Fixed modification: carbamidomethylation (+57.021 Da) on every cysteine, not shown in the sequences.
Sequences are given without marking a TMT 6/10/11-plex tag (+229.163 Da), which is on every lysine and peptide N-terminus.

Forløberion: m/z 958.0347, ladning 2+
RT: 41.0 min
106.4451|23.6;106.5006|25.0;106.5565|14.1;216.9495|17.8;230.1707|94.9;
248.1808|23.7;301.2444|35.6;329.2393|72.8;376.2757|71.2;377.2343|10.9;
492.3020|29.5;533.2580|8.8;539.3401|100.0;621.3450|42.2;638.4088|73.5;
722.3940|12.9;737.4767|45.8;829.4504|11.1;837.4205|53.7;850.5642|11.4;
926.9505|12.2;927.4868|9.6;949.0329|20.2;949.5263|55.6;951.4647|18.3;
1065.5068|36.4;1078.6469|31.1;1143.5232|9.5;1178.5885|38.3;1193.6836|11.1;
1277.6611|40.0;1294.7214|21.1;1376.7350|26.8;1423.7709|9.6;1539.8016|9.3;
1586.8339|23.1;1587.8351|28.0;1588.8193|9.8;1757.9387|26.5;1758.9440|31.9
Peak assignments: 539.34 [y2] | 230.17 [whole tag] | 638.41 [y3] | 329.24 [b1] | 376.28 [y1] | 949.53 [precursor-NH3^2+] | 837.42 [b5] | 737.48 [y4] | 621.35 [b3] | 1277.66 [b9] | 1178.59 [b8] | 1065.51 [b7] | 301.24 [a1] | 1078.65 [y7] | 492.30 [b2] | 1587.84 [y11 13C] | 1376.74 [b10] | 1586.83 [y11] | 1294.72 [y9] | 949.03 [precursor-H2O^2+] | 951.46 [b6] | 722.39 [b4] | 850.56 [y5] | 1193.68 [y8] | 1423.77 [y10] | 1539.80 [b11]
Top candidate: VYETDNNIVVYK (confidence 99%)
Chemical formula: C82[13C]8H141N17[15N]2O26; Calculated mass: 1914.0504 Da; Precursor error: +2.3 ppm; Bonds covered: 11 of 11; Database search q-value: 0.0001; Taxon: Rattus norvegicus; Order not shown by the fragments: none

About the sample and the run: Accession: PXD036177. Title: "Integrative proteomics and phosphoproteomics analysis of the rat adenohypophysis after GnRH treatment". The sample under study is from Rattus norvegicus. The sample: material: adenohypophysis; multiplexed conditions: negative control and GnRH (gonadorelin) treated. Proteins were digested with trypsin. Mass spectrometer: Q Exactive HF. Fragmentation method: HCD.